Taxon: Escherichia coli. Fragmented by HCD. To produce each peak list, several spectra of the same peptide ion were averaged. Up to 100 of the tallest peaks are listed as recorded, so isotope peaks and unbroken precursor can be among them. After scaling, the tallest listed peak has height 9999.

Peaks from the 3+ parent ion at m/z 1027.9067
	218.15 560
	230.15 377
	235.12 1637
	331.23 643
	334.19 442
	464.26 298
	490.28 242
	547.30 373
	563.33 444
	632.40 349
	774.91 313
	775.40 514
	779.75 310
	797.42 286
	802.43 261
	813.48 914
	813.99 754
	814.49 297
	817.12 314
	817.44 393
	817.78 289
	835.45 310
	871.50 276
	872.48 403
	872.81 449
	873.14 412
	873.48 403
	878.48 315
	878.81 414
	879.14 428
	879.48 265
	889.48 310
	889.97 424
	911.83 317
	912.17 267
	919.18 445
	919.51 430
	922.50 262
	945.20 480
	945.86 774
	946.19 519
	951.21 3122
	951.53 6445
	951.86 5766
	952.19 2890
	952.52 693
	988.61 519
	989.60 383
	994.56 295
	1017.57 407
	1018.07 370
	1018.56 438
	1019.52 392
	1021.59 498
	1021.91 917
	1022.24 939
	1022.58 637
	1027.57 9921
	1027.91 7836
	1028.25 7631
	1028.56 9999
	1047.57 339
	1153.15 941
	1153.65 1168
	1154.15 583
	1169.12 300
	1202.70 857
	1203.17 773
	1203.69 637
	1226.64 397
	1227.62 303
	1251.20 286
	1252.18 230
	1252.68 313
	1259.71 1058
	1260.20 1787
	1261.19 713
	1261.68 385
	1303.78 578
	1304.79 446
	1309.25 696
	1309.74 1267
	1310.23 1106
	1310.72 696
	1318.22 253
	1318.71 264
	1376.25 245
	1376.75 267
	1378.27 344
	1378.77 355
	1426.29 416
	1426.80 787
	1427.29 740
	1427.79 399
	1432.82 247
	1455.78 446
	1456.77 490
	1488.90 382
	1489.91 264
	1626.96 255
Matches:
- TKPHVN[Deamidated]VGTIGHVDHGKTTLTAAITTVLAK: 99%
Modifications: deamidation on N6; Elemental formula: C136H229N39O42; Theoretical neutral mass: 3080.6982 Da; Matched intensity: 52%; Cleavages seen: 14 of 29; Order not fixed by the main ion series: T1-K2, N6-V7, G8-I10, G11-D14, G16-K17, T18-L20, T21-A23, T25-V27, A29-K30
Annotation: 218.15 y2+, 230.15 b2+, 331.23 y3+, 334.19 PHV internal, 464.26 b4+, 563.33 b5+, 632.40 y6+, 797.42 b15++, 813.48 y16++, 813.99 y16++ isotope, 814.49 y16++ 2nd isotope, 889.97 b17++, 919.18 y27+++, 919.51 y27+++ isotope, 951.53 y28+++, 951.86 y28+++ isotope, 952.19 y28+++ 2nd isotope, 952.52 y28+++ 3rd isotope, 988.61 y10+, 989.60 y10+ isotope, 1017.57 y20++, 1018.07 y20++ isotope, 1027.91 precursor+++, 1028.25 precursor+++ isotope, 1047.57 b20++, 1153.15 y23++, 1153.65 y23++ isotope, 1154.15 y23++ 2nd isotope, 1169.12 b23++, 1251.20 y25-H2O++, 1260.20 y25++, 1303.78 y13+, 1304.79 y13+ isotope, 1309.74 y26++, 1310.23 y26++ isotope, 1310.72 y26++ 2nd isotope, 1318.22 b26-NH3++, 1318.71 b26-NH3++ isotope, 1376.25 b27++, 1376.75 b27++ isotope, 1378.27 y27++, 1378.77 y27++ isotope, 1456.77 b14+, 1488.90 y15+, 1489.91 y15+ isotope